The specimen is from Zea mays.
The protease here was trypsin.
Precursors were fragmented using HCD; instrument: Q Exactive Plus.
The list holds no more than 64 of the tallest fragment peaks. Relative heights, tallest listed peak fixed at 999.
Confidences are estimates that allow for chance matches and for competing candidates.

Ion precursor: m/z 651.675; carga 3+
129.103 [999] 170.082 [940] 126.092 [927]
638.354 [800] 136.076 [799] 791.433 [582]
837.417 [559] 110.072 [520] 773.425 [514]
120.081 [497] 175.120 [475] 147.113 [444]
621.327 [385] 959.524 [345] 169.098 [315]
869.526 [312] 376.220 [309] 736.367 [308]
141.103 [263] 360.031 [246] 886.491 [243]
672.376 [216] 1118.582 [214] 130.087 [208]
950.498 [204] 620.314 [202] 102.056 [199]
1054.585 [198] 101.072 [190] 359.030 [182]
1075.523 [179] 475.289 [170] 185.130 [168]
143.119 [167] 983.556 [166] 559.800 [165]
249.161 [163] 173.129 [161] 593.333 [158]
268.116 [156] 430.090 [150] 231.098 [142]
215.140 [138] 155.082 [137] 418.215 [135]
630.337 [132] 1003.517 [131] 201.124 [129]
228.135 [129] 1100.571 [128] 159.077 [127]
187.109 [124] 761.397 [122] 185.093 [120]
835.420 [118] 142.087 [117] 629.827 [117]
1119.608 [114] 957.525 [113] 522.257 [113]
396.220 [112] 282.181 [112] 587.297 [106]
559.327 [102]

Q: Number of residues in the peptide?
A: Residue count: 17.

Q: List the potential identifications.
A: KYTEVK[Malonyl]PALTNM[Oxidation]VSAAK
Confidence in the match: 99%

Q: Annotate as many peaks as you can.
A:
- 147.113: y1
- 376.220: y4
- 475.289: y5
- 736.367: y7
- 837.417: y8
- 950.498: y9
- 1118.582: y11
- 559.800: y11++
- 522.257: b4
- 621.327: b5
- 835.420: b6
- 418.215: b6++
- 1003.517: b8
- 129.103: y1-H2O
- 130.087: y1-NH3
- 201.124: y2-NH3
- 672.376: y7-CH4SO
- 773.425: y8-CH4SO
- 886.491: y9-CH4SO
- 1054.585: y11-CH4SO
- 1100.571: y11-H2O
- 593.333: a5
- 630.337: parent-CH4SO+++
- 282.181: int. PAL
- 102.056: Imm-E
- 136.076: Imm-Y

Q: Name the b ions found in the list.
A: b4, b5, b6 and b8.

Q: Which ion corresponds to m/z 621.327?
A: It is b5 at m/z 621.327: the first 5 residues (KYTEV), charge 1+.

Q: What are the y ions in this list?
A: y1, y4, y5, y7, y8, y9 and y11.

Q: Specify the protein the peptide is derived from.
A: 5-methyltetrahydropteroyltriglutamate--homocysteine S-methyltransferase (Zm00014a_037403, A0A317Y088), residues 773 to 789; number of other genes with the same peptide: 3.